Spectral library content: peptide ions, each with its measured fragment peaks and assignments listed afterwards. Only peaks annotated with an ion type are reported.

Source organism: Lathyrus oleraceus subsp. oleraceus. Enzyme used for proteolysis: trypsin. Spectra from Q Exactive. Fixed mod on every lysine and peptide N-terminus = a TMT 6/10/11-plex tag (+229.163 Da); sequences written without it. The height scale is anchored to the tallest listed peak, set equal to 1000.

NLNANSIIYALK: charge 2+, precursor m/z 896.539
- 230.17; 1000 "whole tag"
- 316.22; 192 "a1"
- 344.21; 617 "b1"
- 376.28; 530 "y1"
- 429.30; 173 "a2"
- 457.30; 256 "b2"
- 489.36; 299 "y2"
- 560.40; 254 "y3"
- 571.34; 315 "b3"
- 614.38; 107 "a4"
- 642.38; 206 "b4"
- 723.46; 300 "y4"
- 756.42; 260 "b5"
- 815.46; 106 "a6"
- 825.44; 111 "b6-H2O"
- 836.54; 218 "y5"
- 843.45; 500 "b6"
- 928.54; 100 "a7"
- 939.51; 111 "b7-NH3"
- 956.54; 309 "b7"
- 1069.62; 250 "b8"
- 1232.69; 92 "b9"
- 1792.07; 254 "prec"
How sure: secure, 99%